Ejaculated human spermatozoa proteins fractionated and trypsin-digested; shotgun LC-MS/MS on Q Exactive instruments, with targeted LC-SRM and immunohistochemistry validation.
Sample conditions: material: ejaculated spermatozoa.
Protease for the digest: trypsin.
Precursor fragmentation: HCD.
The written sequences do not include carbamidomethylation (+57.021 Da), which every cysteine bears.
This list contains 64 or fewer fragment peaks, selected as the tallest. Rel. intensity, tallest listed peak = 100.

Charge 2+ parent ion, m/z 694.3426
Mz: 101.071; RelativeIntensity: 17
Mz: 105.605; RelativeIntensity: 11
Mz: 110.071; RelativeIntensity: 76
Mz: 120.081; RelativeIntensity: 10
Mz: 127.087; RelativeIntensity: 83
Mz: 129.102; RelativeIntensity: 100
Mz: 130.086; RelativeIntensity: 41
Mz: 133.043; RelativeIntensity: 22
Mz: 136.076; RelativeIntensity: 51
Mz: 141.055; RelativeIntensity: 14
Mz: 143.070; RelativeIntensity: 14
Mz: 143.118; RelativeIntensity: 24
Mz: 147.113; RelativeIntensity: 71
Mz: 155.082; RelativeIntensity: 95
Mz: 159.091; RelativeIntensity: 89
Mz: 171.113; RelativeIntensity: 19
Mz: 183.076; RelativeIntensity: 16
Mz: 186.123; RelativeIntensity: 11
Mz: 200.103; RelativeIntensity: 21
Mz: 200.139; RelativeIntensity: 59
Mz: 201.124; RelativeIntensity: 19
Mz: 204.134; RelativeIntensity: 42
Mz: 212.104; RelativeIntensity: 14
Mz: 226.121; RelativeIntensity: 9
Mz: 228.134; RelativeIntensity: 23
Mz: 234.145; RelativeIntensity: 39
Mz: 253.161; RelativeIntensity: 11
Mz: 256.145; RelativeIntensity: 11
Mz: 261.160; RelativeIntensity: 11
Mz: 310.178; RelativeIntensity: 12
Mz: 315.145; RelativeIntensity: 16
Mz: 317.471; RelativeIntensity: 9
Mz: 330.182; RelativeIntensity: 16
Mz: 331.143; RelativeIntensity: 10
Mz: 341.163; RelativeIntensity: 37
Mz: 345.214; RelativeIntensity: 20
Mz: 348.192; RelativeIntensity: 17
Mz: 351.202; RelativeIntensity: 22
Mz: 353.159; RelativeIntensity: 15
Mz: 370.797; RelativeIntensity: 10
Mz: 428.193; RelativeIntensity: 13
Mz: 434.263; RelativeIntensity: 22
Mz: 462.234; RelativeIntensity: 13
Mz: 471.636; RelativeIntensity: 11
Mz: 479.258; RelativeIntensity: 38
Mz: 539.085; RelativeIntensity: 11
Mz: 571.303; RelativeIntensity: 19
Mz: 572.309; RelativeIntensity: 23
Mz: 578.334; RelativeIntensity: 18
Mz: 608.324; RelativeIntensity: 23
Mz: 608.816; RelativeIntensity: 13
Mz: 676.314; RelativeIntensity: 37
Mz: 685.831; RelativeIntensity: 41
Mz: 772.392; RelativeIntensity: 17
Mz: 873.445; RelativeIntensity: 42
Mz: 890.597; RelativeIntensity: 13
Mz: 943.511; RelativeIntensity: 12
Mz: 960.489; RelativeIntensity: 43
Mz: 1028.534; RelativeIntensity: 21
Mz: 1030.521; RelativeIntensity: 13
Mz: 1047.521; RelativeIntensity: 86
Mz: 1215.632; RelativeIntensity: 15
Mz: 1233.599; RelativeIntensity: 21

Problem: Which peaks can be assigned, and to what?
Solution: 129.10: y1-H2O, 155.08: b2, 159.09: immonium W, 1047.52: y10, 127.09: a2, 110.07: immonium H, 147.11: y1, 200.14: internal VQ-CO, 960.49: y9, 204.13: y2, 130.09: y1-NH3, 685.83: parent-NH3++, 479.26: y4, 341.16: b3, 228.13: internal VQ, 351.20: y3, 1233.60: y11, 578.33: y5, 101.07: immonium Q, 462.23: y4-NH3, 428.19: b4, 186.12: y2-H2O, 120.08: immonium F

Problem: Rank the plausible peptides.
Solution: GPWSSTGHVQFGK
Conf.: 99%

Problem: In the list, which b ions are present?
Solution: b2, b3 and b4.

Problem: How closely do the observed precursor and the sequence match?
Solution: The error is +1.9 ppm relative to the theoretical m/z of 694.3413.

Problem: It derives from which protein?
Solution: Metaxin-1 (MTX1, Q13505), residues 18 to 30.

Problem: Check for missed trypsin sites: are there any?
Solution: None.